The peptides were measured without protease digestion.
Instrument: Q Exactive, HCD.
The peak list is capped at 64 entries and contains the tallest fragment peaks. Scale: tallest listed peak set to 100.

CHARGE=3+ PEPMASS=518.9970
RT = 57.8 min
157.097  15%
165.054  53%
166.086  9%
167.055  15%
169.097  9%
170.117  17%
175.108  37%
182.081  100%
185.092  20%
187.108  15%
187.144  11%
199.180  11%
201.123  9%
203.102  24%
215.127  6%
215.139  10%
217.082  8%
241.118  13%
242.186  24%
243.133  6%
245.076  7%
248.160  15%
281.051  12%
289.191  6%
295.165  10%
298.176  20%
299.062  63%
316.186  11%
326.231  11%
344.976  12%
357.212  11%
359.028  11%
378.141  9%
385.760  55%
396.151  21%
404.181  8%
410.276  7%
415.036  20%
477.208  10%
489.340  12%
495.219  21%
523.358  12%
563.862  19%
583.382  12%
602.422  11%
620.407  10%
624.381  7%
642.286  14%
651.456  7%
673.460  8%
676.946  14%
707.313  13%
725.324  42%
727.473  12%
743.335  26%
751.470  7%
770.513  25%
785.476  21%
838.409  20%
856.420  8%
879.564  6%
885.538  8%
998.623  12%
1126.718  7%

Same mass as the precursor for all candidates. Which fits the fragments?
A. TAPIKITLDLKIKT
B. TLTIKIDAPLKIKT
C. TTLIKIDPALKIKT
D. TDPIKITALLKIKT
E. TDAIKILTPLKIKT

C, TTLIKIDPALKIKT.

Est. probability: 0.99
Peak identities:
175.108	a2
185.092	b2-H2O
203.102	b2
248.160	y2
298.176	b3-H2O
316.186	b3
357.212	internal-KID
385.760	y7++
410.276	internal-PALK
489.340	y4
523.358	internal-PALKI
563.862	y10++
602.422	y5
620.407	y11++
651.456	internal-PALKIK
673.460	y6
676.946	y12++
727.473	y13++
770.513	y7
785.476	b7
885.538	y8
998.623	y9
1126.718	y10